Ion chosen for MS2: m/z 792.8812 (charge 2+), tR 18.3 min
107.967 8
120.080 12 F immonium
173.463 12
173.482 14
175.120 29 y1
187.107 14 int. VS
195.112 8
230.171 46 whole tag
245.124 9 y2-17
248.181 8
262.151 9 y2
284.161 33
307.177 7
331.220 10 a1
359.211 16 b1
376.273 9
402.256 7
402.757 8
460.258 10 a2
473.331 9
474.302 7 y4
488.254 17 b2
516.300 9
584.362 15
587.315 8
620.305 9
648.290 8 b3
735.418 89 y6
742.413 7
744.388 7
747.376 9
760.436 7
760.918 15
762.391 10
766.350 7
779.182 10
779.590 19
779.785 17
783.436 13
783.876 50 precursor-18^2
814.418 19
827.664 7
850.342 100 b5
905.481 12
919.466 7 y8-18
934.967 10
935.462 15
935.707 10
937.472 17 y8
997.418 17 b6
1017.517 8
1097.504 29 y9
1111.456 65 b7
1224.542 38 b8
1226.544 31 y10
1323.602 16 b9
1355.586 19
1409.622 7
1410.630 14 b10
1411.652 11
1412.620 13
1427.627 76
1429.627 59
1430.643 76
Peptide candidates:
- (tmt)-EEC(cam)SDFNLVSR, probability 99%
Mods: a TMT 6/10/11-plex tag on the N-terminus and carbamidomethylation on C3
Error: +1.6 ppm
Share of listed intensity explained: 51%
Cleavages seen: 9 of 10
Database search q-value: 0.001
Source protein: Uncharacterized protein (CHLRE_02g075900v5, A8IA26)
Residues: 57-67
Taxon: Chlamydomonas reinhardtii
Measured neutral mass: 1583.748 Da
Order not fixed by the main ion series: S4-D5

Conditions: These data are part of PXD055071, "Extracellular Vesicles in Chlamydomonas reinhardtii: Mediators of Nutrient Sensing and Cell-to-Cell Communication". Sampled organism(s): Chlamydomonas reinhardtii. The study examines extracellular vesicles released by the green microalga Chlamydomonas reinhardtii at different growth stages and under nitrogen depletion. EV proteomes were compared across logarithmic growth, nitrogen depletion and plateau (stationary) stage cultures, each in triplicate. Conditions of this sample: material: extracellular vesicles from culture medium. For digestion, trypsin was used. Mass spectrometer Orbitrap Fusion, fragmentation HCD.